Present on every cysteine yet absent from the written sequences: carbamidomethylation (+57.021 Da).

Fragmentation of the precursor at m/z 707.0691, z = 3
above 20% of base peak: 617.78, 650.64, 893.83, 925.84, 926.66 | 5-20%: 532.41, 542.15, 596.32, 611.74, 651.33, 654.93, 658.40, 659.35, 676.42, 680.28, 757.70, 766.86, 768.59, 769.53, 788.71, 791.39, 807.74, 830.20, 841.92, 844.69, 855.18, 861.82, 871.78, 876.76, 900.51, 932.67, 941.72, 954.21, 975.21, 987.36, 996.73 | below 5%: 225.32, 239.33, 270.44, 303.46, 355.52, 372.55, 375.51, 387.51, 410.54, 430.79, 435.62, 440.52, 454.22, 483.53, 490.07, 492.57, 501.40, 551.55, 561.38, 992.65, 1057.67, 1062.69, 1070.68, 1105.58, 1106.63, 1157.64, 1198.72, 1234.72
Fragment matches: y4 = 501.40, y9^2 = 542.15, y15^2 = 876.76, y16^2 = 925.84, y16^3 = 617.78, y17^2 = 975.21, y17^3 = 650.64, b5 = 454.22, b18^2 = 987.36, b18^3 = 658.40
ID: GLVPSM[Oxidation]HLADVILKQPEKK, 98%
Formula: C95H163N25O27S
Calculated mass: 2118.1871 Da
Mass error: -0.8 ppm
Bond coverage: 7 of 18
From protein: Protein RRP5 homolog (PDCD11, A0A8V0ZNQ3)

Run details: Sampled organism(s): Gallus gallus. The digesting enzyme was trypsin. The experiment used LTQ Orbitrap Velos as its mass spectrometer. The fragment scans are low resolution (about ±0.5 m/z).